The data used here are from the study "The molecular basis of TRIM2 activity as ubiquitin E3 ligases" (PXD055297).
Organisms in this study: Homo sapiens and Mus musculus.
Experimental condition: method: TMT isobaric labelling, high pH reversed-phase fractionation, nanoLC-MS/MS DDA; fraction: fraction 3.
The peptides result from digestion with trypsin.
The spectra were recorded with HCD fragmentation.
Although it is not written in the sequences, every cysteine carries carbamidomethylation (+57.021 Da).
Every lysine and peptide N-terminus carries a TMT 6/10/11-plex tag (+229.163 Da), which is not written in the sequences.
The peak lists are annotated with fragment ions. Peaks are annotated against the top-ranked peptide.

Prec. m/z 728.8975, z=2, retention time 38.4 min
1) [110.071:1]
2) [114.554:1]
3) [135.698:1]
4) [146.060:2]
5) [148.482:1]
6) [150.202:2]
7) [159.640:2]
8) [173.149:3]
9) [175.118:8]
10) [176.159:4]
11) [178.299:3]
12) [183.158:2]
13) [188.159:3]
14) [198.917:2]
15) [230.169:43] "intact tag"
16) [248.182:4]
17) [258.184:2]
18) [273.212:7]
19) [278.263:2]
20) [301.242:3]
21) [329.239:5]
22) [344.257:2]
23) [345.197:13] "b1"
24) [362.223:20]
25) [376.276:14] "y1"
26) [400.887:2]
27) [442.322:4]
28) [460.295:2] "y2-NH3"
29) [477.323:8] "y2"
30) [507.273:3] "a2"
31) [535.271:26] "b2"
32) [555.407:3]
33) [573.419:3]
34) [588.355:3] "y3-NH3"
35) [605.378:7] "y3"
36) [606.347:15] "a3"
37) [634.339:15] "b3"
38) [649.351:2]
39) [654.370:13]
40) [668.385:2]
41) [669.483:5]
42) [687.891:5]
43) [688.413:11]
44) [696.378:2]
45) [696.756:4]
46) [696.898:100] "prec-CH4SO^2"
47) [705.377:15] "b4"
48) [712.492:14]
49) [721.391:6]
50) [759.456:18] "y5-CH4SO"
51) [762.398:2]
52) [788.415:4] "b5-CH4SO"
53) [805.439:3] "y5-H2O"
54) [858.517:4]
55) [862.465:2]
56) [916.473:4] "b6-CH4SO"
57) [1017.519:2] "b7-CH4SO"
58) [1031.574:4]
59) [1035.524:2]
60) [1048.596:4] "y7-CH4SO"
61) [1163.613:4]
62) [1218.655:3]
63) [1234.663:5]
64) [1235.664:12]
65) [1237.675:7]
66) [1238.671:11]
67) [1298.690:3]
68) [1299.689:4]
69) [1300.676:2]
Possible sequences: {"DW(+3.99)VAM(+15.99)QTK": 0.90}
Formula: C58[13C]8H107N13[15N]2O19S | Theoretical neutral mass: 1455.7797 Da | Precursor error: +0.5 ppm | Protein: Cytochrome c oxidase subunit 4 isoform 1, mitochondrial (Cox4i1, P19783) | Location: 136-143 | Measured neutral mass: 1455.780 Da